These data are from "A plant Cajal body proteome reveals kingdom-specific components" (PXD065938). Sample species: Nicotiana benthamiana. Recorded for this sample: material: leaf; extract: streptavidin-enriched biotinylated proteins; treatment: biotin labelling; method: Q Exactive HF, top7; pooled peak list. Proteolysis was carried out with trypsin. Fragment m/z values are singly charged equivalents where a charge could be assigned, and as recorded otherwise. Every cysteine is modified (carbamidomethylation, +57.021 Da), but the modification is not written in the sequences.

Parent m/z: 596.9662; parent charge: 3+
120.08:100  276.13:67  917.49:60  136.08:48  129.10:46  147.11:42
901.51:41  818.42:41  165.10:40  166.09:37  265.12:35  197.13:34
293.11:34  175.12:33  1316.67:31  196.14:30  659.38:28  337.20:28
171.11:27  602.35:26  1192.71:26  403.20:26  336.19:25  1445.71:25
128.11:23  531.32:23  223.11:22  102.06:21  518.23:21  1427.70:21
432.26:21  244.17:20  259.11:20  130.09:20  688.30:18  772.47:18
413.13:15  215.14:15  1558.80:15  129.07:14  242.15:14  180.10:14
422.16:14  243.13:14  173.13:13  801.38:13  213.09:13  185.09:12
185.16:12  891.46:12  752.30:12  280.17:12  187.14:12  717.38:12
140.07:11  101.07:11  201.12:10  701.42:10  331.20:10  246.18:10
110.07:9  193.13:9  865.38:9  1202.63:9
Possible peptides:
1) ETLENDEEKVGADIVK: 99%
Mods: none | Chemical formula: C75H125N19O31 | Intensity explained: 19% | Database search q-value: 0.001 | Neutral mass: 1787.877 Da
Identified fragments:
120.08:100[?]  276.13:67[?]  917.49:60[?]  136.08:48[?]  129.10:46[y1-H2O]  147.11:42[y1]
901.51:41[?]  818.42:41[?]  165.10:40[?]  166.09:37[?]  265.12:35[?]  197.13:34[?]
293.11:34[?]  175.12:33[?]  1316.67:31[y12]  196.14:30[?]  659.38:28[?]  337.20:28[?]
171.11:27[?]  602.35:26[y6]  1192.71:26[?]  403.20:26[?]  336.19:25[?]  1445.71:25[y13]
128.11:23[?]  531.32:23[?]  223.11:22[?]  102.06:21[a1]  518.23:21[?]  1427.70:21[y13-H2O]
432.26:21[?]  244.17:20[?]  259.11:20[?]  130.09:20[y1-NH3]  688.30:18[?]  772.47:18[?]
413.13:15[?]  215.14:15[?]  1558.80:15[y14]  129.07:14[?]  242.15:14[?]  180.10:14[?]
422.16:14[?]  243.13:14[?]  173.13:13[?]  801.38:13[?]  213.09:13[b2-H2O]  185.09:12[?]
185.16:12[?]  891.46:12[?]  752.30:12[?]  280.17:12[?]  187.14:12[?]  717.38:12[?]
140.07:11[?]  101.07:11[?]  201.12:10[?]  701.42:10[y7]  331.20:10[?]  246.18:10[y2]
110.07:9[?]  193.13:9[?]  865.38:9[?]  1202.63:9[y11]